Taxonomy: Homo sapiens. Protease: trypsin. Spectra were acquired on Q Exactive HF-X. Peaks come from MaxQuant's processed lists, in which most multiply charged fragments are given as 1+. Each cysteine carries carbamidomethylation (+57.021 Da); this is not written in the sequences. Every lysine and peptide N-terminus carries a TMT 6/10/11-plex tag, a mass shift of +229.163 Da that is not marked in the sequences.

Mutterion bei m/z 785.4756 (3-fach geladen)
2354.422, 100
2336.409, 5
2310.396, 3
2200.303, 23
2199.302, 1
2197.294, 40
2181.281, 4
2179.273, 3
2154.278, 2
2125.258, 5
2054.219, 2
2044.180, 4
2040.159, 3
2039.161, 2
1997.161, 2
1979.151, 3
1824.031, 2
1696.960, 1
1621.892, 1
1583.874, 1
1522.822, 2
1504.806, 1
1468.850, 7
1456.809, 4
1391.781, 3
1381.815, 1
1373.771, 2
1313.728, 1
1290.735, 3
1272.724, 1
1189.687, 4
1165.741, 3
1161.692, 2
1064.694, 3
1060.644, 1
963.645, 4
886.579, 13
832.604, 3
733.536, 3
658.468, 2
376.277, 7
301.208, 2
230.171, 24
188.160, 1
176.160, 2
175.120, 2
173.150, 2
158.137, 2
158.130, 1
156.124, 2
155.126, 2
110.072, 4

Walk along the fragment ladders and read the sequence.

The precursor ion at m/z 785.4756 carries charge 3+, so its neutral mass is 2353.405 Da.

y ladder as read from the C-terminus, with water plus a proton (19.018) as the base:
y1 376.277: +357.259 = K(+229.16)
y2 733.536: +357.259 = K(+229.16)
y3 832.604: +99.068 = V
y4 963.645: +131.041 = M
y5 1064.694: +101.049 = T
y6 1165.741: +101.047 = T
y8 1381.815: +216.074 = a mass that would fit D + T, or E + S
y9 1468.850: +87.035 = S
y10 1583.874: +115.024 = D
y11 1696.960: +113.086 = L/I
y12 2054.219: +357.259 = K(+229.16)
Last y ion to whole peptide (MH+): 300.19 = A with the terminal +229.16

Take a proton (1.007) as the start and read the b series from the N-terminus:
b1 301.208: +300.201 = A with the terminal +229.16
b2 658.468: +357.260 = K(+229.16)
b4 886.579: +228.111 = a mass that would fit D + L/I, or E + V, or M + P
b6 1060.644: +174.065 = a gap consistent with S + S
b7 1189.687: +129.043 = E
b8 1290.735: +101.048 = T
b9 1391.781: +101.046 = T
b10 1522.822: +131.041 = M
b11 1621.892: +99.070 = V
b12 1979.151: +357.259 = K(+229.16)
Gap between the last b ion and the whole peptide (MH+, less water): 357.25 = K(+229.16)

Between the cleavages of b 1060.644 and y 1381.815, by the precursor mass: 87.04 = S

The assignment is AKLDSSETTMVKK, and calculation gives its mass as 2353.406 Da. The masses do not tell L from I, so that choice is not read from the ladders.

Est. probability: 99%
Identified fragments: prec 2354.422; tag ion 230.171; b4 886.579; y9 1468.850; y1 376.277; b7 1189.687; y4 963.645; y3 832.604; y6 1165.741; y2 733.536; b12 1979.151; b9 1391.781; b8 1290.735; y5 1064.694; b2 658.468; b9-H2O 1373.771; a7 1161.692; y12 2054.219; b10 1522.822; b1 301.208; y11 1696.960; y10 1583.874; b10-H2O 1504.806; b11 1621.892; y8 1381.815; b8-H2O 1272.724; b6 1060.644